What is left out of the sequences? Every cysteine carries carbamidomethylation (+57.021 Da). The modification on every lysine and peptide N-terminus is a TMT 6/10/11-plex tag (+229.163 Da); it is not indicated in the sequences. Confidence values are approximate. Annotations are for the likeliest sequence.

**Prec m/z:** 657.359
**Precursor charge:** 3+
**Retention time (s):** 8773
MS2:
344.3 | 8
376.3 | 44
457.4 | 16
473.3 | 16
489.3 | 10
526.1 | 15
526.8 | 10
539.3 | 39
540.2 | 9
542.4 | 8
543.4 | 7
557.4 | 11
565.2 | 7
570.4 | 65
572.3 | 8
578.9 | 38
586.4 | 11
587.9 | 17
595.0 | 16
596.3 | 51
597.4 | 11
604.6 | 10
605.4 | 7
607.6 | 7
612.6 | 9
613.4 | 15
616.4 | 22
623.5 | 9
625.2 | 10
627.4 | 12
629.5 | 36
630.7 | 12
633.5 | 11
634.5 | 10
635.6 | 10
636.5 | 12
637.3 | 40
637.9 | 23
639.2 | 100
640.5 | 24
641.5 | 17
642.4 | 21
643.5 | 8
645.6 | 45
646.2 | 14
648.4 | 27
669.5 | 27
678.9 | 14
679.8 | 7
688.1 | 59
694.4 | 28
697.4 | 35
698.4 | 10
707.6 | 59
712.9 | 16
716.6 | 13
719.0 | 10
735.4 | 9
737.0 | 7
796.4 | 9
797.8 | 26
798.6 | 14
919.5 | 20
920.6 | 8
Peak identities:
  376.3 y1+
  539.3 y2+
  596.3 y3+
  697.4 y4+
  796.4 y5+
  526.8 y8++
  735.4 b4+
  919.5 b6+
  587.9 b9++
  637.3 b10++
  688.1 b11++
  716.6 b12++
  797.8 b13++
  578.9 b9-H2O++
  707.6 b12-H2O++
  540.2 y2+ iso1
  597.4 y3+ iso1
  698.4 y4+ iso1
  920.6 b6+ iso1
Sequences that fit:
1) LSW[Trp->Kynurenin]DPSPSAVTGYK: 80%
Measured neutral mass: 1969.055 Da

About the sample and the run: The sample comes from Mus musculus. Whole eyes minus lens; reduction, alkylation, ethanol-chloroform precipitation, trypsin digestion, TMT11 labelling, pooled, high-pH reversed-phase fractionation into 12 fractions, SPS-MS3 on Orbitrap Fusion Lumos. Proteolytic enzyme: trypsin. MS2 spectra: CID, acquired on Orbitrap Fusion Lumos. The fragment scans are low resolution (about ±0.5 m/z).